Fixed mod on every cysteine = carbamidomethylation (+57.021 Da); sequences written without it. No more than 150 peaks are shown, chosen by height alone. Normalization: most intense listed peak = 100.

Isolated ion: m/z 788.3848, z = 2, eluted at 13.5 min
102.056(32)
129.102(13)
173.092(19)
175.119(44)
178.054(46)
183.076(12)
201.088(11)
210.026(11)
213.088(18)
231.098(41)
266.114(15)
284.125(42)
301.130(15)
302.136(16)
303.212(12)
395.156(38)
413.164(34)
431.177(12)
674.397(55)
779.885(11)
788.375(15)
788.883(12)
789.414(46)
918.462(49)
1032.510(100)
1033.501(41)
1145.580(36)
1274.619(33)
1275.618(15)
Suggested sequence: EATELNEDGSQVKR (0.99)
Mods: none
Calculated mass: 1574.7536 Da
Share of listed intensity explained: 70%
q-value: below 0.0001
Protein match: RCC1 domain-containing protein 1 (RCCD1, A6NED2)
Protein positions: 259-272
Stretches of unproven order: E1-A2, E7-D8, G9-V12
Matched peaks: 1032.510 y9; 674.397 y6; 918.462 y8; 175.119 y1; 284.125 b3-H2O; 231.098 int TE; 1145.580 y10; 413.164 b4-H2O; 1274.619 y11; 102.056 a1; 173.092 a2; 213.088 int TE-H2O; 302.136 b3; 1275.618 y11+i; 431.177 b4; 303.212 y2; 183.076 b2-H2O; 779.885 precursor-NH3^2; 201.088 b2

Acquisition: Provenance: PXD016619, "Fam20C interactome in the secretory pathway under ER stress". This one is from Homo sapiens. Experimental condition: strain: HepG2; material: cells; genotype: FLAG-tagged Fam20C overexpression; extract: anti-FLAG immunoprecipitation, in-gel digest. Digested with trypsin. Instrument used: Q Exactive. Fragmentation used: HCD.